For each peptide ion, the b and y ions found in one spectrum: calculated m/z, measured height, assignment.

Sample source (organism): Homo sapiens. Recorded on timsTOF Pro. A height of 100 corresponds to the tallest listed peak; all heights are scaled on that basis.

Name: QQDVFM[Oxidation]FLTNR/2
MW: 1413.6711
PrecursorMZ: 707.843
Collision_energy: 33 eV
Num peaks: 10
390.210 100 y3
471.220 61 b4
503.294 83 y4
618.288 79 b5
650.362 59 y5
765.324 9 b6
797.397 58 y6
912.392 54 b7
944.466 73 y7
1158.561 70 y9

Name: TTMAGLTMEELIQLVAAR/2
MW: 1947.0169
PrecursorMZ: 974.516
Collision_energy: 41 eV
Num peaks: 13
246.156 56 y2
405.180 74 b4
416.262 93 y4
529.346 75 y5
575.286 60 b6
657.404 74 y6
676.333 40 b7
770.488 100 y7
883.572 71 y8
1012.615 29 y9
1141.658 45 y10
1272.698 67 y11
1373.746 71 y12

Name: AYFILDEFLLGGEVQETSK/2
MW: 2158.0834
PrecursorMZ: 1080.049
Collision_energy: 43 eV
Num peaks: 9
335.193 100 y3
495.260 47 b4
592.294 60 y5
608.344 49 b5
877.426 63 y8
934.448 46 y9
999.482 45 b8
1047.532 39 y10
1225.650 34 b10

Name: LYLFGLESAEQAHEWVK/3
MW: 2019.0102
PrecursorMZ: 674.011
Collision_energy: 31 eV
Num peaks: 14
277.155 71 b2
390.239 64 b3
432.261 41 y3
561.303 42 y4
592.788 56 y10++
698.362 45 y5
707.413 15 b6
742.362 70 y13++
815.897 90 y14++
872.439 100 y15++
953.970 62 y16++
994.524 59 b9
1026.500 33 y8
1097.537 53 y9

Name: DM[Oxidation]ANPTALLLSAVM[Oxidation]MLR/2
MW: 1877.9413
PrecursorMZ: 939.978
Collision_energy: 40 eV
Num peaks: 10
334.107 100 b3
448.150 76 b4
646.250 94 b6
665.347 85 y5
717.287 54 b7
823.416 64 y7
936.501 66 y8
943.455 66 b9
1049.585 78 y9
1162.669 73 y10